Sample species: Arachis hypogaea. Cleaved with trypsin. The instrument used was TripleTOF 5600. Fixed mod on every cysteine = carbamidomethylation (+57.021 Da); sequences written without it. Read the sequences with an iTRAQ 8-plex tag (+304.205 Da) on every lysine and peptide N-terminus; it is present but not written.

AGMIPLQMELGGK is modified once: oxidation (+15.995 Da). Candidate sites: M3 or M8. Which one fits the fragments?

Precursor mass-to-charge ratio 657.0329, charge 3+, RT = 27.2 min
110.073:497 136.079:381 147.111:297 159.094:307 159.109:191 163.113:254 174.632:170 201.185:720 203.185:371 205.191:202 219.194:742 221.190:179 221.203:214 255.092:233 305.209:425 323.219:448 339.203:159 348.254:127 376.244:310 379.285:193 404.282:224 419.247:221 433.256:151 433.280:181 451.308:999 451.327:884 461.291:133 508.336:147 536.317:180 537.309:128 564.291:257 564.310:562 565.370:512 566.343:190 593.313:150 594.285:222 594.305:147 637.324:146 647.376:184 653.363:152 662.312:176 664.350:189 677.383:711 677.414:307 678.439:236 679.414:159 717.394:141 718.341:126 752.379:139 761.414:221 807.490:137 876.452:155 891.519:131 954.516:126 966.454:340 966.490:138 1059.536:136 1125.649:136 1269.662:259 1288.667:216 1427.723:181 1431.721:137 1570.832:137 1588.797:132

A modification at M8 accounts for b3 at 564.310, b4 at 677.383 and y6 at 954.516, whereas one at M3 does not. Position of the modification: M8. Written out: AGMIPLQM(ox)ELGGK.

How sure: 0.99
Ion assignments: intact tag 305.209; int. PLQ 339.203; a1 348.254; b1 376.244; b2 433.280; y1 451.327; y2 508.336; a3 536.317; b3 564.310; y3 565.370; b4 677.383; y4 678.439; y5 807.490; y6 954.516